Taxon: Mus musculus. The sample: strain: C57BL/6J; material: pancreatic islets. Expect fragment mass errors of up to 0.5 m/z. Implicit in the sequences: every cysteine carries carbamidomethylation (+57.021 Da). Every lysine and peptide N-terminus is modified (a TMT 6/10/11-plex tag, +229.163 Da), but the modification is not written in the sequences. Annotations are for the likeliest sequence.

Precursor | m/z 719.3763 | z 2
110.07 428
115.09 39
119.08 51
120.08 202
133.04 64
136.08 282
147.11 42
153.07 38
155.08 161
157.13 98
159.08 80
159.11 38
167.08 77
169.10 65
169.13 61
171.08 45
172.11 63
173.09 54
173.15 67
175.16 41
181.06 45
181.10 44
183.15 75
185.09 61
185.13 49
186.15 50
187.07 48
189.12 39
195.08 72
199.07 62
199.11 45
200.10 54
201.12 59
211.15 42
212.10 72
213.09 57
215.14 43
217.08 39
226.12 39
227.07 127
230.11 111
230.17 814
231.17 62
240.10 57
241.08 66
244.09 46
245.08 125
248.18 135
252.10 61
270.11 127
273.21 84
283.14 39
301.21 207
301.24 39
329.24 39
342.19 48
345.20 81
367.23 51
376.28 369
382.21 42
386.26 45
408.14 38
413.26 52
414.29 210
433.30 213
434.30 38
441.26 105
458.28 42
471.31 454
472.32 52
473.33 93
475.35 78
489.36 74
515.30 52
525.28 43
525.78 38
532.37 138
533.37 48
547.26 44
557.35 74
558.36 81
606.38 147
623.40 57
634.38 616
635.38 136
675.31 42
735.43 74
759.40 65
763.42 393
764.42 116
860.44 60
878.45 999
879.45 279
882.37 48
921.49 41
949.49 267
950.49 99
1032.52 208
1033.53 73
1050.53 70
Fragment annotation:
ion	m/z
b1	345.20
y1	376.28
a3	606.38
b3	634.38
b3 iso1	635.38
b4	763.42
b4 iso1	764.42
b5-18	860.44
b5	878.45
b5 iso1	879.45
Best candidate: DCEEDLAK, 60% / DCEEDALK, 15%
Precursor neutral mass: 1436.738 Da